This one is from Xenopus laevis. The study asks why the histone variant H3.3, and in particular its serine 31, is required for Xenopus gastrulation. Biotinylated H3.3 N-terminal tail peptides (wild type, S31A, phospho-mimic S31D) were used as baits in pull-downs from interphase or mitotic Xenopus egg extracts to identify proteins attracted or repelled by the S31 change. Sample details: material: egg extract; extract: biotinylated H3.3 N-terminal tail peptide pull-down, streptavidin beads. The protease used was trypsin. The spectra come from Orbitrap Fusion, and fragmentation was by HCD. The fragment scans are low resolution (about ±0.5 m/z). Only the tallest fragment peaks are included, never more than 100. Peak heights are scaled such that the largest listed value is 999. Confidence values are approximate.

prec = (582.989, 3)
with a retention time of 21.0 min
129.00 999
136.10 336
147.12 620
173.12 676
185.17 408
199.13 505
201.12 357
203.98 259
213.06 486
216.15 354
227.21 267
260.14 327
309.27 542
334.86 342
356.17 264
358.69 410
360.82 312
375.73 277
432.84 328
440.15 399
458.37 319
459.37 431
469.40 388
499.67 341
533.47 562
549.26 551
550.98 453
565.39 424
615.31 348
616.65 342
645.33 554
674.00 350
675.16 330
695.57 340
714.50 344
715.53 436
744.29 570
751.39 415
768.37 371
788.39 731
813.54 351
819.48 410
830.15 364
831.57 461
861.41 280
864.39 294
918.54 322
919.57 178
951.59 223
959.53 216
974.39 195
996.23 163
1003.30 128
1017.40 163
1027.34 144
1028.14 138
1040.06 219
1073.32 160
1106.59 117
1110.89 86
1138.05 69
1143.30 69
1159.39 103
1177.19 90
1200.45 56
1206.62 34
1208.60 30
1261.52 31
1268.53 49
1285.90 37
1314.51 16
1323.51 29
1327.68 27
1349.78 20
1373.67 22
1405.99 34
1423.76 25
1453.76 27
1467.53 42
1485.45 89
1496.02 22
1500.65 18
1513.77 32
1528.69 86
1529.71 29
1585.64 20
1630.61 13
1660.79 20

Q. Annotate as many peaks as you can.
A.
147.12,y1
260.14,y2
459.37,y4
788.39,y7
1003.30,y9
768.37,y13++
213.06,b2
645.33,b5
831.57,b7
959.53,b8
1073.32,b9
129.00,y1-H2O
185.17,a2 or b3++
744.29,b13++ or b6

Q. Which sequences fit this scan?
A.
  LVREFVSQNNTAQIK (prob. 0.99)

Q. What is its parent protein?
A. Protein VAC14 homolog (vac14, Q68F38), residues 36 to 50; the same sequence is also encoded elsewhere (other genes: 1).

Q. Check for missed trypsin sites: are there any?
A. Missed sites: 1, after R3.

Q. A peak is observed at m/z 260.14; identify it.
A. The ion observed at m/z 260.14 is y2. It represents the last 2 residues (IK), charge 1+.